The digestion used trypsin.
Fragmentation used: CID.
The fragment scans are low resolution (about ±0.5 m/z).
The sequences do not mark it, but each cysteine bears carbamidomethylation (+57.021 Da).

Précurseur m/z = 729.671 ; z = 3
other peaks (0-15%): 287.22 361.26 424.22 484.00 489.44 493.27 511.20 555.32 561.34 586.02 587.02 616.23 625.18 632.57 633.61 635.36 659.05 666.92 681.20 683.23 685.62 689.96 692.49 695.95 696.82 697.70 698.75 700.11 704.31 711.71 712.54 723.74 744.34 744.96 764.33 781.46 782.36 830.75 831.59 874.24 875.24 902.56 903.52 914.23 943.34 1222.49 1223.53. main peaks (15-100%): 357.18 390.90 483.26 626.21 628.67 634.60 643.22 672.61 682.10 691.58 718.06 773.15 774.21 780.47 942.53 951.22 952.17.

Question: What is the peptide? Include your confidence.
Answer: DGNPGSDGPPGRDGQPGHKGER, firm

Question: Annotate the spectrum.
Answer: {"361.26": "y3", "390.90": "y7++", "424.22": "b5-NH3", "483.26": "y9++", "489.44": "y4", "511.20": "b6-NH3", "625.18": "b7-H2O", "626.21": "y5", "634.60": "y19+++", "643.22": "b7", "672.61": "y20+++", "682.10": "b8-H2O", "691.58": "y21+++", "700.11": "b8", "704.31": "b15++", "723.74": "parent-H2O+++", "773.15": "y15++", "780.47": "y7", "830.75": "y16++", "874.24": "y17++", "902.56": "y18++", "942.53": "b20++", "951.22": "b11 or y19++", "1222.49": "b13"}

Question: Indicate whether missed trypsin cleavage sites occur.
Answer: 2 left uncut: after R12 and K19.